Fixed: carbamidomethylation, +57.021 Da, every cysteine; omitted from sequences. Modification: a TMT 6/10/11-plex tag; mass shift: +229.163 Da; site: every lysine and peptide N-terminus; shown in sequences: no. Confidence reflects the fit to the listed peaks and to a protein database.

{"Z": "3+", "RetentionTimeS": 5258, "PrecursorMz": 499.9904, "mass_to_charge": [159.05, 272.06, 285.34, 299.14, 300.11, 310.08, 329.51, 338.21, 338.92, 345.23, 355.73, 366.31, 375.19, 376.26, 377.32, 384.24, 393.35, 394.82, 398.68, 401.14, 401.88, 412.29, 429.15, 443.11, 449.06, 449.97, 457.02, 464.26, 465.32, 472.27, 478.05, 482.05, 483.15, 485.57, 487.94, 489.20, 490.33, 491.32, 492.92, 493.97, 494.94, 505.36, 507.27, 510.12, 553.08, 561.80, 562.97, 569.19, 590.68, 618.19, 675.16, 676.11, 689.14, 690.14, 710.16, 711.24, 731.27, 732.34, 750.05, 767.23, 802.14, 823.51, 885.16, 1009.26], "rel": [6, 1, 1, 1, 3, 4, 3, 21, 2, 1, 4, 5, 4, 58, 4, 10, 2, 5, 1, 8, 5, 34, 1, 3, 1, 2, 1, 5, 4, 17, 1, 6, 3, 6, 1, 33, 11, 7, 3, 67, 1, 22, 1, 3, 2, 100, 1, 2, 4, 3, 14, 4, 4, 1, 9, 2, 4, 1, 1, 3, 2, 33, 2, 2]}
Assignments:
376.26 y1
489.20 y2
675.16 y3
338.21 y3^2
394.82 y4^2
401.14 b2
710.16 b5
355.73 b5^2
823.51 b6
412.29 b6^2
505.36 b7^2
561.80 b8^2
384.24 b2-17
472.27 a3 or y2-17
493.97 p-18^3
159.05 imm(W)
377.32 y1 isotope
490.33 y2 isotope
676.11 y3 isotope
711.24 b5 isotope
Best hit: NGVPLLWIK [secure]
Modifications: only the fixed ones | Chemical formula: C67[13C]8H122N14[15N]2O15 | Cleavages seen: 5 of 8 | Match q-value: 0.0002 | Source protein: Immunoglobulin superfamily member 3 (Igsf3, Q6ZQA6) | Position in protein: 1162-1170 | Species: Mus musculus | Measured neutral mass: 1496.949 Da | Stretches of unproven order: N1-G2, V3-L5

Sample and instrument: Sample organism: Mus musculus. Protease used: trypsin. The method of fragmentation was CID. Expect fragment mass errors of up to 0.5 m/z.